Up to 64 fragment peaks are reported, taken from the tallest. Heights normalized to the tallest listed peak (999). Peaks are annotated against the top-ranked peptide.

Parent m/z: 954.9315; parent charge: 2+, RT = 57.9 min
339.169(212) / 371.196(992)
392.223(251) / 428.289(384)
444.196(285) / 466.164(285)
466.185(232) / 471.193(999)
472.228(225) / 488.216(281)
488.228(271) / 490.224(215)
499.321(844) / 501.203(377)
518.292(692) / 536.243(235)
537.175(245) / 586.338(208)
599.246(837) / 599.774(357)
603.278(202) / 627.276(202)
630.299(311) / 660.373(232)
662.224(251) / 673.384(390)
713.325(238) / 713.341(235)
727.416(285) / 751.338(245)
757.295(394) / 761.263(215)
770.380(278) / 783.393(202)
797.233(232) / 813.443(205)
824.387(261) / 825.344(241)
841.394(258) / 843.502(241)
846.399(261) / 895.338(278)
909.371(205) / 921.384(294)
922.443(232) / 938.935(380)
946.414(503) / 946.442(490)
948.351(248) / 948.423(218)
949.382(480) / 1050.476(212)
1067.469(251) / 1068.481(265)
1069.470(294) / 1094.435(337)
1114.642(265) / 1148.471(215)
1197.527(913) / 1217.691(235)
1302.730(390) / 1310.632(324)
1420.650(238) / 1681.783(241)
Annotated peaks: y(4) = 518.292, y(8) = 1068.481, y(9) = 1197.527, b(4) = 471.193, b(5) = 599.246, y(5)-NH3 = 630.299, y(8)-H2O = 1050.476, y(11)-H2O = 1420.650, prec-NH3²⁺ = 946.414, internal MEVQ = 488.216
Sequence: (pyro)-QMEVQLEEEYEDKQK
Confidence in the match: 90%
Also possible: none
Modified residues: cyclisation to pyroglutamate on the N-terminus
Elemental formula: C81H125N19O32S
Precursor error: +1.3 ppm
Explained intensity: 25%
From protein: Unconventional myosin-XVIIIa (MYO18A, Q92614)
Taxon: Homo sapiens
Order not shown by the fragments: Q1-V4, E8-E11, D12-K15

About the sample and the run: The sample originates from Homo sapiens. Sample details: material: cerebral cortex; clinical group: Alzheimer disease; extract: sarkosyl-insoluble fraction. enzyme=trypsin. MS instrument: timsTOF Pro.